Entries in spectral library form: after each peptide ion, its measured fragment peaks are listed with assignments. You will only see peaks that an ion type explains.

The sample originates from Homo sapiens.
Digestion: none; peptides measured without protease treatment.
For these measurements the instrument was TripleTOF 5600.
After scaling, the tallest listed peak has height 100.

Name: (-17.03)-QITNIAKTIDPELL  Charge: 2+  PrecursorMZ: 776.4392
245.18	29	y2
326.18	18	b3
342.13	18	int DPE
400.23	10	int TNIA
412.22	10	a4
440.21	29	b4
453.28	24	y4-H2O
455.21	13	int IDPE
471.29	30	y4
525.31	11	a5
553.30	67	b5
607.31	12	b6-NH3
624.34	20	b6
654.34	13	b12^2
767.94	9	precursor-NH3^2
835.46	19	b8-H2O
853.48	16	b8
928.53	13	y8
948.57	17	b9-H2O
966.57	14	b9
999.59	31	y9
1063.58	11	b10-H2O
1081.59	88	b10
1307.69	100	b12
Certainty: 99%

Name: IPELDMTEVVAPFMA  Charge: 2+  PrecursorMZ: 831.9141
221.09	51	y2
340.18	71	b3
465.21	83	y4
536.25	58	y5
699.33	49	b6
863.46	43	y8
929.42	62	b8
1028.49	50	b9
1127.56	79	b10
1198.61	100	b11
Certainty: 99%